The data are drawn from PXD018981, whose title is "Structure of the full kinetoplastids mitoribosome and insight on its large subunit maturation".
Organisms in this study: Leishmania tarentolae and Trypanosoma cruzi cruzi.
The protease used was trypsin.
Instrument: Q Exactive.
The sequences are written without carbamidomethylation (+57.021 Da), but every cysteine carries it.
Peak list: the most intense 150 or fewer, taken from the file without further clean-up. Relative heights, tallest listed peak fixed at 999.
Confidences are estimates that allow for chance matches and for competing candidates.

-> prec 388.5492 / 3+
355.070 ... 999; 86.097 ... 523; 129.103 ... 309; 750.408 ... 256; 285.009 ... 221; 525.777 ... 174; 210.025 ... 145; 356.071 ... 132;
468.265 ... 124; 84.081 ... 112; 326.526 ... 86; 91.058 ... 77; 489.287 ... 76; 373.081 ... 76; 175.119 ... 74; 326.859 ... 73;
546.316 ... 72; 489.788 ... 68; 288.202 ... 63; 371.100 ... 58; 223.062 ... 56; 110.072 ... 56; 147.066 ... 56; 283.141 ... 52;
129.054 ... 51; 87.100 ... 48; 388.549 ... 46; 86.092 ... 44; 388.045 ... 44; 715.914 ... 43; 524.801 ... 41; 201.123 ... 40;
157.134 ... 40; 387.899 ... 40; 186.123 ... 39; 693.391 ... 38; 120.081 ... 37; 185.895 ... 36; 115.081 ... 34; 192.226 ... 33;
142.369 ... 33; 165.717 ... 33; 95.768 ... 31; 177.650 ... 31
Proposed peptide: LDGKGFGWKR
Estimated confidence: 0.99
Formula: C54H82N16O13 | Precursor mass error: +0.9 ppm | Matched intensity: 34% | Bond coverage: 7 of 9 | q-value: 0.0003 | Observed mass: 1162.626 Da
Fragment matches:
* 84.081 = Imm-K-NH3
* 86.097 = Imm-L/I
* 87.100 = Imm-L/I M+1
* 120.081 = Imm-F
* 175.119 = y1
* 201.123 = a2
* 388.549 = prec 3+
* 468.265 = y8 2+
* 489.287 = y3
* 525.777 = y9 2+
* 546.316 = y4
* 693.391 = y5
* 750.408 = y6